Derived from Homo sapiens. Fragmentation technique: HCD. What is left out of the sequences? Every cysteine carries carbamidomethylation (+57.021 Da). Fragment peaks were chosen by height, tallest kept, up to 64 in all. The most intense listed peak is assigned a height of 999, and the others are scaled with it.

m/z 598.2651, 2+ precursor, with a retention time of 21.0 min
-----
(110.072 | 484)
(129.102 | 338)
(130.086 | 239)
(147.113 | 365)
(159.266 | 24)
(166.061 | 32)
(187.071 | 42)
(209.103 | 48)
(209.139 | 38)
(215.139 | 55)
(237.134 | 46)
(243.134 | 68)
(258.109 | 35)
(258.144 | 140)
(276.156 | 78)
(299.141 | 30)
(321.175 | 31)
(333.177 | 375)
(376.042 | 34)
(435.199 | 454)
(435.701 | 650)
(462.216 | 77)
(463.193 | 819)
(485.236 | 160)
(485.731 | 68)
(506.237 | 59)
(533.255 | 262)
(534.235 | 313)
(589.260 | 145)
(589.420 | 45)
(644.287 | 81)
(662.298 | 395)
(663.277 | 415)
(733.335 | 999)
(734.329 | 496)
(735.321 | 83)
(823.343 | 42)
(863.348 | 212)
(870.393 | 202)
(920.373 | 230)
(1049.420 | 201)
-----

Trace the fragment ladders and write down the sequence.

For precursor m/z 598.2651 and charge 2+: neutral mass 1194.516 Da.

y ladder as read from the C-terminus, with water plus a proton (19.018) as the base:
y1 147.113: +128.095 = K
y2 276.156: +129.043 = E
y3 333.177: +57.021 = G
y4 462.216: +129.039 = E
y5 533.255: +71.039 = A
y6 662.298: +129.043 = E
y7 733.335: +71.037 = A
y8 870.393: +137.058 = H
From the last y ion up to MH+: 325.13 = an unresolved gap

b series, N-terminal residue first, counted from a proton (1.007):
b? 463.193: +462.186 = an unresolved gap
b? 534.235: +71.042 = A
b? 663.277: +129.042 = E
b? 863.348: +200.071 = a gap that could be A + E
b? 920.373: +57.025 = G
b? 1049.420: +129.047 = E
From the last b ion to the whole peptide (MH+ - H2O): 128.09 = K

From these steps alone: [325.13 Da]HAEAEGEK.

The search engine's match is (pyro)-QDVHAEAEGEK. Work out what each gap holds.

The gap of 325.13 is (pyro)-QDV, calculated 325.127.
Whole peptide: calculated 1194.515 Da, measured 1194.516.

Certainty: 99%
Fragment matches: 110.072 -> H immonium, 129.102 -> y1-H2O, 130.086 -> y1-NH3, 147.113 -> y1, 187.071 -> internal EG, 209.103 -> internal HA, 209.139 -> internal VH-CO, 237.134 -> internal VH, 258.109 -> internal AEG, 258.144 -> y2-H2O, 276.156 -> y2, 333.177 -> y3, 435.199 -> a4, 435.701 -> y8 2+, 462.216 -> y4, 463.193 -> b4, 485.236 -> y9 2+, 506.237 -> a5, 533.255 -> y5, 534.235 -> b5, 589.260 -> p-H2O 2+, 644.287 -> y6-H2O, 662.298 -> y6, 663.277 -> b6, 733.335 -> y7, 863.348 -> b8, 870.393 -> y8, 920.373 -> b9, 1049.420 -> b10